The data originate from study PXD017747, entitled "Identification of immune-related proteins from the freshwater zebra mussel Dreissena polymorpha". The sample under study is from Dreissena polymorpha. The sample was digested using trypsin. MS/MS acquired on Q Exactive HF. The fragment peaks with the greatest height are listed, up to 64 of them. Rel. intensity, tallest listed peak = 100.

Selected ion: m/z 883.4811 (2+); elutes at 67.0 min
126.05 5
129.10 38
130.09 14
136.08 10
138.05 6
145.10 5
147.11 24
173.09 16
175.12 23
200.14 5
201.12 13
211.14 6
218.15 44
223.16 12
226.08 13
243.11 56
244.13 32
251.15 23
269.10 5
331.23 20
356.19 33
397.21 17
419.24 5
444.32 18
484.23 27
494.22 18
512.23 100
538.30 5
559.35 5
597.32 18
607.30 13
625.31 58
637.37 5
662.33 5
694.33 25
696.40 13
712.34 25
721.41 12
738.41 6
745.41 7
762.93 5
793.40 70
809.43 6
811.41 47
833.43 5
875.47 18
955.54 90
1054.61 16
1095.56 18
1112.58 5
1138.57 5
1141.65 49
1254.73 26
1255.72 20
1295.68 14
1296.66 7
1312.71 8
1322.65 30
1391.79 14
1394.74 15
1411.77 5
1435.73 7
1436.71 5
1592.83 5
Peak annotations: y1 +K (147.11), y2 +A (218.15), y3 +I (331.23), y4 +I (444.32), y5 +D (559.35), y7 +GE (745.41), y9 +PL (955.54), y10 +V (1054.61), y11 +S (1141.65), y12 +L (1254.73), y13 +H (1391.79), y13++ (696.40), b2 +TA (173.09), b3 +A (244.13), b5 +MH (512.23), b6 +L (625.31), b7 +S (712.34), b8 +V (811.41), b13 (1322.65), b14 +I (1435.73), y1-H2O (129.10), y1-NH3 (130.09), y2-H2O (200.14), y2-NH3 (201.12), b5-H2O (494.22), b6-H2O (607.30), b7-H2O (694.33), b8-H2O (793.40), b8-H2O++ (397.21), a2 (145.10), a5 (484.23), a6 (597.32), internal-PL (211.14), internal-HL-CO (223.16), internal-HL (251.15), internal-MH (269.10)
First choice: TAAMHLSVPLGEDIIAK [99%]
PTMs: none | Mass error: +1.8 ppm | Matched intensity: 74% | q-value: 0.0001 | Protein: NTR domain-containing protein (DPMN_172131, A0A9D4E2J1) | Species: Dreissena polymorpha | Measured neutral mass: 1764.948 Da | Order not shown by the fragments: T1-A2, P9-L10, G11-E12